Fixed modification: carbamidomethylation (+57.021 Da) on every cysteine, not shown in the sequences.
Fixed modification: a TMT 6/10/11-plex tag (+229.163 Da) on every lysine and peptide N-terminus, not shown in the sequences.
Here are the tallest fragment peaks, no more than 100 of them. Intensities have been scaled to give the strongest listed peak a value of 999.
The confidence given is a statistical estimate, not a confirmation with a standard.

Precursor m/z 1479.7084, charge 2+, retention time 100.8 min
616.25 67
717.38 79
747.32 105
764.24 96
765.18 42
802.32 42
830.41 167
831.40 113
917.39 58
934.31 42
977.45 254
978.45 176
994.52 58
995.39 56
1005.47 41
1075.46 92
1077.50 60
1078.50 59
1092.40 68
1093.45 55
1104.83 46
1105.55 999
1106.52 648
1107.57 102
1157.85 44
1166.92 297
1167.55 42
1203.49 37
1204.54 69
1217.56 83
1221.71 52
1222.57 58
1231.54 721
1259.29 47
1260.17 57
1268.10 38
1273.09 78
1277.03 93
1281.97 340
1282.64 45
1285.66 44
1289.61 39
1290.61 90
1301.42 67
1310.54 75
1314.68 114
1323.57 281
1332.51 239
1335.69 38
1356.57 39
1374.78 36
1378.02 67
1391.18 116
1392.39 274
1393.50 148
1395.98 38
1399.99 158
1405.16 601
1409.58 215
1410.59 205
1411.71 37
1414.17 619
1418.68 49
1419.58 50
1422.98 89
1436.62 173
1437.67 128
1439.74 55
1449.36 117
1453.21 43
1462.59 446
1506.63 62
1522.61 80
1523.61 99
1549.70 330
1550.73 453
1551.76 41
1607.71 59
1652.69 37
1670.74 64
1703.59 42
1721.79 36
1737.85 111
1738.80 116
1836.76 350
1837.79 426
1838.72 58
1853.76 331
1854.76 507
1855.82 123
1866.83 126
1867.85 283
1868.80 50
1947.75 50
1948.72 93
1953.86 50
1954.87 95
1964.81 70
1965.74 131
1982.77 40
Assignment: CPETLFQPSFIGMESAGIHETTYN
Confidence: 99%
Modifications: only the fixed ones
Calculated monoisotopic mass: 2957.3778 Da
Share of listed intensity explained: 52%
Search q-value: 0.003
Peptide ends: one end was not made by the enzyme
Order taken from the database: C1-E3, P8-S9, G12-M13, G17-I18, H19-E20, T21-Y23
Matched peaks: [(764.24, "y6"), (934.31, "y8"), (1005.47, "y9"), (1092.40, "y10"), (1409.58, "y13"), (1522.61, "y14"), (1853.76, "y17"), (616.25, "b3"), (717.38, "b4"), (830.41, "b5"), (977.45, "b6"), (1105.55, "b7"), (1289.61, "b9"), (1436.62, "b10"), (1549.70, "b11"), (1737.85, "b13"), (1866.83, "b14"), (1953.86, "b15"), (1231.54, "b20++"), (1414.17, "b23++"), (747.32, "y6-NH3"), (917.39, "y8-NH3"), (1075.46, "y10-NH3"), (1203.49, "y11-H2O"), (1204.54, "y11-NH3"), (1652.69, "y15-NH3"), (1836.76, "y17-NH3"), (1964.81, "y18-NH3"), (1418.68, "b10-H2O"), (1419.58, "b10-NH3"), (802.32, "a5"), (1077.50, "a7"), (765.18, "y6 isotope"), (831.40, "b5 isotope"), (978.45, "b6 isotope"), (1093.45, "y10 isotope"), (1106.52, "b7 isotope"), (1410.59, "y13 isotope"), (1437.67, "b10 isotope"), (1738.80, "b13 isotope"), (1837.79, "y17-NH3 isotope")]

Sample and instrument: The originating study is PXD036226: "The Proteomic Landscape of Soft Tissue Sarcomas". Sample origin: Homo sapiens. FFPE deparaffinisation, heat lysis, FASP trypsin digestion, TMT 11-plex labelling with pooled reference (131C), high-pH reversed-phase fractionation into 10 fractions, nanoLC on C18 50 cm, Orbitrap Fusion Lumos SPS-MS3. Conditions of this sample: material: formalin-fixed paraffin-embedded tumour tissue; clinical group: soft tissue sarcoma; mixed: 10 sarcoma patient samples plus pooled reference; fraction: high-pH fraction 05. Enzymatic digestion was performed using trypsin. How were the spectra acquired? On Orbitrap Fusion Lumos, using CID. Low-resolution MS/MS; allow 0.5 m/z on fragment masses.